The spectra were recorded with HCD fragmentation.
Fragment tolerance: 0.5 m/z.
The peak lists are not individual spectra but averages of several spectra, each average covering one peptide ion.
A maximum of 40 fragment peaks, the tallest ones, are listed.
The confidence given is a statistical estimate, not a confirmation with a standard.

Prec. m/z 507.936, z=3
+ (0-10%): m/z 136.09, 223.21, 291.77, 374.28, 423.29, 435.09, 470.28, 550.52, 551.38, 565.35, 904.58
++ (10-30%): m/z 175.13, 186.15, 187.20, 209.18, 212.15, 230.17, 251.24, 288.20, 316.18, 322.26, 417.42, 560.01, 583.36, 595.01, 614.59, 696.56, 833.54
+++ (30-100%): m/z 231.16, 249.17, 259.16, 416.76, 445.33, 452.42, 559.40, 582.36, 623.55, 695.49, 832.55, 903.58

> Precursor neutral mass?
Taking the proton mass 1.00728 off the m/z and then multiplying by 3 gives 1520.786 Da.

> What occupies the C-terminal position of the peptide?
That is arginine (R).

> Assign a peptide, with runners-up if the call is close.
EFGATLAHLHAQAR
Reliability: 99%

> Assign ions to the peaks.
y1 = 175.13 | y4++ = 223.21 | a2 = 249.17 | b2-H2O = 259.16 | y5++ = 291.77 | b3-H2O = 316.18 | y3 = 374.28 | y7++ = 416.76 | y4 = 445.33 | y8++ = 452.42 | y10-H2O++ = 550.52 | y10++ = 559.40 | y5-NH3 = 565.35 | y5 = 582.36 | y5 iso1 = 583.36 | y11++ = 595.01 | y12-H2O++ = 614.59 | y12++ = 623.55 | y6 = 695.49 | y6 iso1 = 696.56 | y7 = 832.55 | y7 iso1 = 833.54 | y8 = 903.58 | y8 iso1 = 904.58

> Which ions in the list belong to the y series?
y1, y3, y4, y5, y6, y7, y8, y10, y11 and y12.

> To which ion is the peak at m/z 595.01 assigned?
Ion y11++ is the peak at m/z 595.01: the last 11 residues (ATLAHLHAQAR), charge 2+.